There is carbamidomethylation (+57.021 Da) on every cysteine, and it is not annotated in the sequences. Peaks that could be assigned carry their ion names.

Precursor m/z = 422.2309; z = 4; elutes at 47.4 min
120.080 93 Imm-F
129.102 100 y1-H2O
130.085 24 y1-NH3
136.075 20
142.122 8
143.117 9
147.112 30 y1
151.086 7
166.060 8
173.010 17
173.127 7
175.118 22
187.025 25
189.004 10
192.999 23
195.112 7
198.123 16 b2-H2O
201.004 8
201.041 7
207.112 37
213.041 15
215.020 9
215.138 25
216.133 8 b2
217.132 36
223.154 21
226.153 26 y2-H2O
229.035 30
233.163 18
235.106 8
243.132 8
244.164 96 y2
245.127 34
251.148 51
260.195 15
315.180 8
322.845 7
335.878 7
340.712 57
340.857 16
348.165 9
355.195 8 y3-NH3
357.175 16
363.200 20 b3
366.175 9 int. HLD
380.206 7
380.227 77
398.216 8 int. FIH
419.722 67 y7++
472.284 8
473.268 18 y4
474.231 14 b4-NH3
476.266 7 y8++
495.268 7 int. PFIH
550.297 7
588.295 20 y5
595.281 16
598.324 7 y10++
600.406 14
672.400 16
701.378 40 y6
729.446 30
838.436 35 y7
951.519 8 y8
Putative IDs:
1. KSFQPFIHLDTQPK: 0.99
Modified residues: none
Chemical formula: C79H120N20O21
Theoretical neutral mass: 1684.8937 Da
Cleavages seen: 10 of 13
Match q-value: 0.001
From protein: Dolichyl-diphosphooligosaccharide--protein glycosyltransferase subunit OST5 (OST5, Q92316)
Organism: Saccharomyces cerevisiae
Precursor neutral mass: 1684.894 Da
Residues whose order the peaks leave open: K1-S2, P5-F6, T11-Q12

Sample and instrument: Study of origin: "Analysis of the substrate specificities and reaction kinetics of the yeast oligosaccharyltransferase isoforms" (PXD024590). Organism: Saccharomyces cerevisiae. The study compares the two isoforms of the yeast oligosaccharyltransferase complex, containing either Ost3p or Ost6p, purified from engineered strains that express only one isoform. Mass spectrometry of the purified complexes measured glycosylation site occupancy (after EndoH treatment) and site-specific glycan profiles on the complex glycoproteins Stt3p, Wbp1p and Ost1p. Kinetic assays with synthetic peptides and lipid-linked oligosaccharides were done separately by UPLC. The sample: strain: BY4742 derivative; material: purified oligosaccharyltransferase complex; genotype: OST3 complex only (ost6 deletion, OST3 overexpression, OST4-1D4 tag); extract: tryptic peptides, EndoH deglycosylated. Protease for the digest: trypsin. Acquired on Q Exactive with HCD.